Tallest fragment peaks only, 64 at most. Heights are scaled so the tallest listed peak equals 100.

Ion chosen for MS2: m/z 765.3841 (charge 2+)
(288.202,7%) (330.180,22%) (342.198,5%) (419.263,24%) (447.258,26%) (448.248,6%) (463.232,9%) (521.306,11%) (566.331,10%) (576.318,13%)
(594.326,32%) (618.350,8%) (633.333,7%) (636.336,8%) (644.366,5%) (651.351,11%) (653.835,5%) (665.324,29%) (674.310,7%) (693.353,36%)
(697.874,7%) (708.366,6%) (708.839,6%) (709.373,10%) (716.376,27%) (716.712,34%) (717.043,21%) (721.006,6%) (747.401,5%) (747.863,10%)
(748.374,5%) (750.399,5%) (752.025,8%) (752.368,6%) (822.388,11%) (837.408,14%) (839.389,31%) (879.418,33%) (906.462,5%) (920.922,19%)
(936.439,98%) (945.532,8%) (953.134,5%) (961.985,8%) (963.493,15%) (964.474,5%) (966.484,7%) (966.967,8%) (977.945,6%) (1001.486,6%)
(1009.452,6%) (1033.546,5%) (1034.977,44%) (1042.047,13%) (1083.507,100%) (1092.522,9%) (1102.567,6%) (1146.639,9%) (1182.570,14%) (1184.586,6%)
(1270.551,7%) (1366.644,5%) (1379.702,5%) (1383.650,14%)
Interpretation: LSFVFGGEGDNFLK
Reliability: confident, 99%
Formula: C72H104N16O21
Calculated mass: 1528.7562 Da
Precursor error: -1.7 ppm
Intensity explained: 56%
Peak assignments: 1083.507 y10; 936.439 y9; 693.353 y6; 879.418 y8; 594.326 b5; 665.324 y12++; 447.258 b4; 419.263 a4; 330.180 b3-H2O; 837.408 b8; 1383.650 b13; 1182.570 y11; 576.318 b5-H2O; 651.351 b6; 521.306 y4; 822.388 y7; 566.331 a5; 636.336 y5; 633.333 b6-H2O; 1270.551 b12; 708.839 y13++; 1009.452 b10; 708.366 b7

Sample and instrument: Proteolysis was carried out with trypsin. Spectra were recorded on LTQ Orbitrap Velos using CID fragmentation.